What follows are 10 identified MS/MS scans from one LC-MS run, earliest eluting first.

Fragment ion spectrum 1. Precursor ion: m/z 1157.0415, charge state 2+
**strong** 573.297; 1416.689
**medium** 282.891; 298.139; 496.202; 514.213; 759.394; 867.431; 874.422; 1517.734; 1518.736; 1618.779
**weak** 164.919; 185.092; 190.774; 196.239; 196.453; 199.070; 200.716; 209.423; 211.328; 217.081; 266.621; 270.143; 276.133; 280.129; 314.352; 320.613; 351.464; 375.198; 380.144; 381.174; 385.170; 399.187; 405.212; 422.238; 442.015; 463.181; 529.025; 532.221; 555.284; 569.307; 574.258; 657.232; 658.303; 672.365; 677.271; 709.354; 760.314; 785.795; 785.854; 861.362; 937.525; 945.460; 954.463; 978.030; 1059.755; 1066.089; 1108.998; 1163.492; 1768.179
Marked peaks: 185.09 is PS internal, 199.07 is b2-H2O+, 217.08 is b2+, 298.14 is b3-H2O+, 375.20 is y4+, 380.14 is TDY internal, 399.19 is b4-H2O+, 514.21 is b5-H2O+, 532.22 is b5+, 555.28 is y6-H2O+, 573.30 is y6+, 672.37 is y7+, 677.27 is b6-H2O+, 759.39 is y8+, 874.42 is y9+, 945.46 is y10+, 1416.69 is y15+, 1517.73 is y16+, 1518.74 is y16+ iso1, 1618.78 is y17+
Candidates, best first:
1. ESVTDYTTPSSSLADSVPTGGNK, probability 0.99

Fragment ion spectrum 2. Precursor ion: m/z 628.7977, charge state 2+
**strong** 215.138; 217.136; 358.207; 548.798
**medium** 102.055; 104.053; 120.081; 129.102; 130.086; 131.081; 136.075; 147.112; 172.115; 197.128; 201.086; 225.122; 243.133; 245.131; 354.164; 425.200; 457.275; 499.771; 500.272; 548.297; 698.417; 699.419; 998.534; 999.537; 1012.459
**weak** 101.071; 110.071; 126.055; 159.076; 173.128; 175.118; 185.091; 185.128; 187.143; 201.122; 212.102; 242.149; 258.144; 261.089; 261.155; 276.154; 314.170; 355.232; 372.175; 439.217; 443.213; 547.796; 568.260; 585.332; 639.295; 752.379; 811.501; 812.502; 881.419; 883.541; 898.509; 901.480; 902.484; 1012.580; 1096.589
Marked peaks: 102.06 is E immonium, 104.05 is M immonium, 129.10 is y1-H2O+, 130.09 is y1-NH3+, 136.08 is Y immonium, 147.11 is y1+, 217.14 is a2+, 245.13 is b2+, 258.14 is y2-H2O+, 276.15 is y2+, 314.17 is ELA internal, 439.22 is y3+, 568.26 is y4+, 639.30 is y5+, 752.38 is y6+, 881.42 is y7+, 1012.46 is y8+
Candidates, best first:
1. MIMELAEYEK, probability 0.99
Probable co-eluting peptide: ELEALIQVPNK [z=2] - 243.13 is b2+, 261.16 is y2+, 358.21 is y3+, 372.18 is b3+, 443.21 is b4+, 457.28 is y4+, 585.33 is y5+, 698.42 is y6+, 811.50 is y7+

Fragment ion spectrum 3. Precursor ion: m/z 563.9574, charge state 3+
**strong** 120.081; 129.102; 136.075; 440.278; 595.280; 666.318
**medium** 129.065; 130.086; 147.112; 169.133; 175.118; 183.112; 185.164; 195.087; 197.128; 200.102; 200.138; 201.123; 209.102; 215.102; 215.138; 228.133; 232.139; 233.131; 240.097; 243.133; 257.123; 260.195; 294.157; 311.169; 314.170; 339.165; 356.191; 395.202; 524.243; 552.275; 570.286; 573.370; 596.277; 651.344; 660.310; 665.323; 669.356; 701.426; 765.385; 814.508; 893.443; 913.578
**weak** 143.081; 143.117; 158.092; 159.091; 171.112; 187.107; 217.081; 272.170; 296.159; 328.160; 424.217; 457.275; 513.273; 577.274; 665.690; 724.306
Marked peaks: 136.08 is Y immonium, 143.08 is AA internal, 143.12 is VA-CO internal, 158.09 is y1-NH3+, 171.11 is VA internal, 175.12 is y1+, 200.10 is AQ internal, 200.14 is QV-CO internal, 215.14 is a2+, 228.13 is QV internal, 232.14 is y2+, 243.13 is b2+, 257.12 is QQ internal, 296.16 is b3-H2O+, 314.17 is b3+, 328.16 is AQQ internal, 356.19 is QQV internal, 395.20 is y3+, 424.22 is b4-H2O+, 524.24 is y4+, 552.28 is b5-H2O+, 570.29 is b5+, 577.27 is y5-H2O+, 595.28 is y5+, 651.34 is b6-H2O+, 666.32 is y6+, 669.36 is b6+, 765.39 is y7+, 893.44 is y8+
Candidates, best first:
1. ELAQQVQQVAAEYGR, probability 0.99

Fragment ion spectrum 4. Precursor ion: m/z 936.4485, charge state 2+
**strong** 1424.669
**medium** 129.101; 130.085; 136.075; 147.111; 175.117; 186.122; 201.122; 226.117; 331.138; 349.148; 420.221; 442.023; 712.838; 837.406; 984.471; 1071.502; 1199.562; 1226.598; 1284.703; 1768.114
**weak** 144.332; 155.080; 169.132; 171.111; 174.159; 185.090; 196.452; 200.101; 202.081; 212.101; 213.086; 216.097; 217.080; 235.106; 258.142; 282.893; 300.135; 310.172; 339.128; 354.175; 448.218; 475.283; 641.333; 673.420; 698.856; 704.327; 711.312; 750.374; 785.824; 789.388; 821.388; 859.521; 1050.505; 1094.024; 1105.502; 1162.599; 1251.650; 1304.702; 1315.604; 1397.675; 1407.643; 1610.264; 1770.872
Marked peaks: 175.12 is y1+, 235.11 is b2+, 331.14 is b3-H2O+, 349.15 is b3+, 354.18 is PQQ internal, 420.22 is a4+, 448.22 is b4+, 704.33 is y12-NH3++, 712.84 is y12++, 750.37 is y6+, 837.41 is y7+, 984.47 is y8+, 1071.50 is y9+, 1199.56 is y10+, 1407.64 is y12-NH3+, 1424.67 is y12+
Candidates, best first:
1. FSNVPQQSFSAEFEVR, probability 0.99

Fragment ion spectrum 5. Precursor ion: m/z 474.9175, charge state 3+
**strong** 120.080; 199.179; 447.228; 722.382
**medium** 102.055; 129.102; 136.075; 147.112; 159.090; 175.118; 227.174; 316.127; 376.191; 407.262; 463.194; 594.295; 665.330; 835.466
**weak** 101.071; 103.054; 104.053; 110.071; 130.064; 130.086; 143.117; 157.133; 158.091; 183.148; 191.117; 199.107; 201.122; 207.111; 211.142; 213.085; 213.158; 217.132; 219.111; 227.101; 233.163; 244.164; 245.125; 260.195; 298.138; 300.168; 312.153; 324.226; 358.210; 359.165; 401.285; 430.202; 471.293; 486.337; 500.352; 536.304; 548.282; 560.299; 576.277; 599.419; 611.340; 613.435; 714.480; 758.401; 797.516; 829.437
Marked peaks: 102.06 is E immonium, 120.08 is F immonium, 158.09 is y1-NH3+, 175.12 is y1+, 217.13 is a2+, 245.13 is b2+, 324.23 is PLL internal, 358.21 is b3+, 359.17 is y3-NH3+, 376.19 is y3+, 430.20 is y4-NH3+, 447.23 is y4+, 471.29 is b4+, 594.30 is y5+, 665.33 is y6+, 758.40 is b7+, 829.44 is b8+
Candidates, best first:
1. FPLLSAEAFANSR, probability 0.99

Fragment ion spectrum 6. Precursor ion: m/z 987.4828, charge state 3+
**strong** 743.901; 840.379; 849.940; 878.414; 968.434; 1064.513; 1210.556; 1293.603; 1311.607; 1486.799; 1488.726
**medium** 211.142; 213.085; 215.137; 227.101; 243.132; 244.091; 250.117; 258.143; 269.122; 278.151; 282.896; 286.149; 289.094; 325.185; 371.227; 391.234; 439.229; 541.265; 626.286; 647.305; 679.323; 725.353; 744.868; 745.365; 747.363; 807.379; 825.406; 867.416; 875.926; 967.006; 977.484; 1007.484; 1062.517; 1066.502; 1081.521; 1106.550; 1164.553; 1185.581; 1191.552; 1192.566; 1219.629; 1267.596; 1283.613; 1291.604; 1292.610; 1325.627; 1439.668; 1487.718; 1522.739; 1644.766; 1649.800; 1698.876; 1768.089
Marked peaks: 211.14 is PL internal, 215.14 is LE-CO internal, 243.13 is LE internal, 244.09 is QD internal, 258.14 is SVA internal, 269.12 is b2-NH3+, 278.15 is y2+, 286.15 is b2+, 289.09 is QC[Carbamidomethyl] internal, 325.19 is PLN internal, 391.23 is y3+, 439.23 is PLNN internal, 541.27 is b9++, 626.29 is b5+, 647.31 is b11-H2O++, 679.32 is y5+, 725.35 is b6+, 807.38 is y6+, 825.41 is y14++, 840.38 is b7+, 867.42 is y15-NH3++, 875.93 is y15++, 878.41 is y7+, 968.43 is b8+, 977.48 is y8+, 1064.51 is y9+, 1081.52 is b9+, 1210.56 is b10+, 1283.61 is a11+, 1293.60 is b11-H2O+, 1311.61 is b11+, 1325.63 is y11+, 1439.67 is y12+, 1649.80 is y14+
Candidates, best first:
1. ERPQDVDQLETPLNNFSVAQC[Carbamidomethyl]QLMK, probability 0.99

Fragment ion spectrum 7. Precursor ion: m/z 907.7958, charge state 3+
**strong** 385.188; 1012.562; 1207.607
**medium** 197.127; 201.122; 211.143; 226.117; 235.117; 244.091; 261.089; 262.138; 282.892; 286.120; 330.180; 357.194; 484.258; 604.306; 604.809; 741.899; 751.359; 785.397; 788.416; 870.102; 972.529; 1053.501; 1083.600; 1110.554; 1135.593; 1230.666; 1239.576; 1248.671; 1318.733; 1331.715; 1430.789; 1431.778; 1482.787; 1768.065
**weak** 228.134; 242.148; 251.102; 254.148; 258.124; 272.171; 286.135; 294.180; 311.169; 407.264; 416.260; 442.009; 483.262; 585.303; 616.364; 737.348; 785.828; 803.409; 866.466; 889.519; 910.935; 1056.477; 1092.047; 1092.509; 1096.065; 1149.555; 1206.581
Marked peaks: 211.14 is b2+, 242.15 is AIG internal, 262.14 is y2+, 311.17 is PVN internal, 357.19 is y6-H2O++, 616.36 is y5+, 737.35 is b13++, 741.90 is y13++, 788.42 is y7+, 870.10 is y23+++, 910.94 is b16++, 972.53 is y9+, 1053.50 is b19++, 1092.05 is y19++, 1135.59 is y10+, 1149.56 is y20++, 1206.58 is y21++, 1230.67 is y11-H2O+, 1239.58 is b11+, 1248.67 is y11+, 1482.79 is y13+
Candidates, best first:
1. IPVNDEEQTNVPHIYAIGDILQDK, probability 0.99

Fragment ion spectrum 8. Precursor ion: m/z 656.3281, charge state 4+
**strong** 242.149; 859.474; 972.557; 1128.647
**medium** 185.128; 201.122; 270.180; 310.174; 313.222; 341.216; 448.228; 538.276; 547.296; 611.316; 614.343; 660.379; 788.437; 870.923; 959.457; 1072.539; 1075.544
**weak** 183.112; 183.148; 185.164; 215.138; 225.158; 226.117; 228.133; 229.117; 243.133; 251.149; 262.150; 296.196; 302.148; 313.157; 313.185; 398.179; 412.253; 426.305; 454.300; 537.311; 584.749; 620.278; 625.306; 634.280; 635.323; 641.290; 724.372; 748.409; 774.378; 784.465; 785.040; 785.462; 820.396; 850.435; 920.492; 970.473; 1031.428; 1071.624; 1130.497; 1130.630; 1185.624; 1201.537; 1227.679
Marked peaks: 270.18 is b3+, 310.17 is y2+, 611.32 is y5+, 774.38 is y6+, 785.04 is y22+++, 959.46 is y8+, 1072.54 is y9+, 1185.62 is y10+
Candidates, best first:
1. VAVSGGSHGGFLAC[Carbamidomethyl]HLIGQYPGFYK, probability 0.90

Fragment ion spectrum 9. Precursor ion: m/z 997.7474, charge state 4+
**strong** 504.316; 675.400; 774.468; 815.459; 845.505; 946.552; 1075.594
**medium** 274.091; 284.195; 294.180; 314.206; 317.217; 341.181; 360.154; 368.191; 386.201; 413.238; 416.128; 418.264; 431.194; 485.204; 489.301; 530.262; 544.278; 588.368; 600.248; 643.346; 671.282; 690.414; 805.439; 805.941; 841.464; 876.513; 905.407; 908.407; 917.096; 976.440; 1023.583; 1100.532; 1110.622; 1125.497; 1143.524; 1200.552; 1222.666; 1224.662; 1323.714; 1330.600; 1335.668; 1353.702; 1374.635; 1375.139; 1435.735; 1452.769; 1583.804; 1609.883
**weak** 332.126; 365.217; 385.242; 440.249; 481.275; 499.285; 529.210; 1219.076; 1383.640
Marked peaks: 314.21 is LSL internal, 317.22 is y3+, 368.19 is b4-H2O+, 386.20 is b4+, 418.26 is y4+, 481.28 is b5-H2O+, 489.30 is y5+, 499.29 is b5+, 588.37 is y6+, 675.40 is y7+, 774.47 is y8+, 845.51 is y9+, 946.55 is y10+, 1075.59 is y11+, 1100.53 is b21-NH3++, 1222.67 is y12+, 1323.71 is y13+, 1374.64 is b26-H2O++, 1375.14 is b26-NH3++, 1383.64 is b26++, 1435.74 is y14-NH3+
Candidates, best first:
1. LANSLSLENPHIEGTHDSTISMSTETFETAVSVATVAK, probability 0.90

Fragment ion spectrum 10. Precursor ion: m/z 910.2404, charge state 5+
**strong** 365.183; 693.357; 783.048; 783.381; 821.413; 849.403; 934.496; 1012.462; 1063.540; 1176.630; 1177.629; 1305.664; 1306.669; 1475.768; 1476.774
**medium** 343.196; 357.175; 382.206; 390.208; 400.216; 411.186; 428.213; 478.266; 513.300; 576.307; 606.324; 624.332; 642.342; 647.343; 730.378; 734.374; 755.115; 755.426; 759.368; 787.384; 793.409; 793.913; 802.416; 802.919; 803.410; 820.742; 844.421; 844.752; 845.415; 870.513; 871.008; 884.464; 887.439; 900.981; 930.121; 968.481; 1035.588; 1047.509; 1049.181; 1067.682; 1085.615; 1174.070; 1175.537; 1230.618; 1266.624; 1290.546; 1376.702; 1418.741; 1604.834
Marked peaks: 357.18 is VEQ internal, 390.21 is y3+, 576.31 is y5+, 647.34 is y6+, 734.37 is y7+, 759.37 is b20+++, 783.05 is b21+++, 783.38 is b21+++ iso1, 820.74 is b22+++, 844.42 is b23+++, 844.75 is b23+++ iso1, 849.40 is y8+, 930.12 is b25+++, 1012.46 is y9+, 1174.07 is b21++, 1230.62 is b22++, 1290.55 is y11+
Candidates, best first:
1. KHEAFESDLAAHQDRVEQIAAIAQELNELDYYDSASVNTR, probability 0.90

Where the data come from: The material is from Sparus aurata. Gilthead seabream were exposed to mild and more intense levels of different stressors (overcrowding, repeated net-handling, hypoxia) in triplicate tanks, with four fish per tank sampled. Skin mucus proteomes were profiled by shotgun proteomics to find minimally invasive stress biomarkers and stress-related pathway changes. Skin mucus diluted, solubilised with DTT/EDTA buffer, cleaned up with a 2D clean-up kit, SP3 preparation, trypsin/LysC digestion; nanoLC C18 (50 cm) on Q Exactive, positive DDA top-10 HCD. Sample conditions: material: skin mucus; treatment: hypoxia. For digestion, trypsin was used. Data acquired on Q Exactive.